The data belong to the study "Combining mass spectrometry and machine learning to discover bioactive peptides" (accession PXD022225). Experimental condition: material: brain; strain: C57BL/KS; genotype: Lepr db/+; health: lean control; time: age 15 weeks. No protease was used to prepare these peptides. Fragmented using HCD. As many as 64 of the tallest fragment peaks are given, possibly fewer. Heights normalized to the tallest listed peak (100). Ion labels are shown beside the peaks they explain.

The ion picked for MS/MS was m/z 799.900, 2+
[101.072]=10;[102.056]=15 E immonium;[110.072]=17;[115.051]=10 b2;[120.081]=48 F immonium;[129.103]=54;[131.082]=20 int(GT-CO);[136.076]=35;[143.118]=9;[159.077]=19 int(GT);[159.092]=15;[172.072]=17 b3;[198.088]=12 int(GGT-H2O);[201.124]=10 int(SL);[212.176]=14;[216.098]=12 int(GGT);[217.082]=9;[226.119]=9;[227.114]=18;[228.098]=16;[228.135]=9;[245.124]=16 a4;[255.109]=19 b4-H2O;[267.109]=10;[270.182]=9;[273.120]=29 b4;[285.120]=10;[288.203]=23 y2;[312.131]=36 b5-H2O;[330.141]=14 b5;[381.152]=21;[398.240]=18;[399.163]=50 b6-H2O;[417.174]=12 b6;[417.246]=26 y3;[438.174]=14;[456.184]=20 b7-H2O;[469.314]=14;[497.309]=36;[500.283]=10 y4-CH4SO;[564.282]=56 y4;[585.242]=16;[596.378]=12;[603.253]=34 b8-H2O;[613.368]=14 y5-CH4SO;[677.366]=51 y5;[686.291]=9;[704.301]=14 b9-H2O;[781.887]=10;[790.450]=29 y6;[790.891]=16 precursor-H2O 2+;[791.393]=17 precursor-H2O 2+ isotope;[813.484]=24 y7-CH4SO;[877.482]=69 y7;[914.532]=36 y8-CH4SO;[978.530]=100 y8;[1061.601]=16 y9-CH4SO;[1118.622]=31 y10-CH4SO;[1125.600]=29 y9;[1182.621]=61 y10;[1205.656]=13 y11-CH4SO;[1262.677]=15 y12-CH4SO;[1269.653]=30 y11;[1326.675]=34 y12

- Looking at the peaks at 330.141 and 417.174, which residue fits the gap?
  Difference 87.033, in line with serine (S) (residue mass 87.032).

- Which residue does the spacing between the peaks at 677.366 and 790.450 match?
  Here the gap is 113.084, a match for leucine or isoleucine (L/I) with its residue mass of 113.084.

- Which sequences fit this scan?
  GGGTGSGFTSLLM[Oxidation]ERL
Posterior probability: 99%